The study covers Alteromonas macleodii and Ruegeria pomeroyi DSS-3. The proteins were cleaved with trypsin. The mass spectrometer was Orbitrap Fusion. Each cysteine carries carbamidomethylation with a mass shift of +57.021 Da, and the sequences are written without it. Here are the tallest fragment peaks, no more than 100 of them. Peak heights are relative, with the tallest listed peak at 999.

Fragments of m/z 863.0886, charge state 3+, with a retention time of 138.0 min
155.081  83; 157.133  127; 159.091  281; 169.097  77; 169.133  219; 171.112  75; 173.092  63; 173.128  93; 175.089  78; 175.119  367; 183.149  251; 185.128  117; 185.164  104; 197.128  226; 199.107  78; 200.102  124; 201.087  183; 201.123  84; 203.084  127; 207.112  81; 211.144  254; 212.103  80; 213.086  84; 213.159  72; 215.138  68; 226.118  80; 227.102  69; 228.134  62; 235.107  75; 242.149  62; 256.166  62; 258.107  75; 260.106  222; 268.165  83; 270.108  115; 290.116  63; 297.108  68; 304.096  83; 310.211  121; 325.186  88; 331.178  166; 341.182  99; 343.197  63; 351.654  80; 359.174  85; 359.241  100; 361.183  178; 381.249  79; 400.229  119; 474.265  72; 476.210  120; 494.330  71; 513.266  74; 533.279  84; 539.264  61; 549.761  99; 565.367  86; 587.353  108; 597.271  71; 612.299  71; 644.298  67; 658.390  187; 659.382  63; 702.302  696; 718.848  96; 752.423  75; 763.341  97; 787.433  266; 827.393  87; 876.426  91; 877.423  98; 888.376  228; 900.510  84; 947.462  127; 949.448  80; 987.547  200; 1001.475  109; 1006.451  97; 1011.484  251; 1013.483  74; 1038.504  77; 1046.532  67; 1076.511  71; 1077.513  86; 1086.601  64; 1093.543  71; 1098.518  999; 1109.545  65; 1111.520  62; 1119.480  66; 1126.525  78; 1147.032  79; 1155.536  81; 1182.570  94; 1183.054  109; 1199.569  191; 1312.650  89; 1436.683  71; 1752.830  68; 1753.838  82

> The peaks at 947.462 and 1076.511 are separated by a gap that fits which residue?
The residue matching the gap of 129.049 is glutamate (E), residue mass 129.043.

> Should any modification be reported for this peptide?
No modifications to list.

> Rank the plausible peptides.
MAGVFDAALAEAQLTPLWPEDADR
Posterior probability: 99%
Other contenders: n/a

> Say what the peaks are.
[(159.091, "immonium W"), (175.089, "a2"), (175.119, "y1"), (203.084, "b2"), (228.134, "int. AGV"), (256.166, "int. AAL"), (258.107, "int. DAA"), (260.106, "b3"), (325.186, "int. QLT-H2O"), (331.178, "a4"), (343.197, "int. QLT"), (351.654, "y6^2+"), (359.174, "b4"), (361.183, "y3"), (476.210, "y4"), (549.761, "y9^2+"), (702.302, "y6"), (763.341, "b8"), (876.426, "b9"), (877.423, "b9 M+1"), (888.376, "y7"), (947.462, "b10"), (1001.475, "y8"), (1076.511, "b11"), (1077.513, "b11 M+1"), (1098.518, "y9"), (1199.569, "y10"), (1312.650, "y11")]

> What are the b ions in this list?
b2, b3, b4, b8, b9, b10 and b11.

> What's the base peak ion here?
m/z 1098.518: y9, the last 9 residues (PLWPEDADR), charge 1+.

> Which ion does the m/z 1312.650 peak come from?
m/z 1312.650 is labelled y11, which refers to the last 11 residues (LTPLWPEDADR), charge 1+.

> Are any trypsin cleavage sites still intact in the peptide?
No.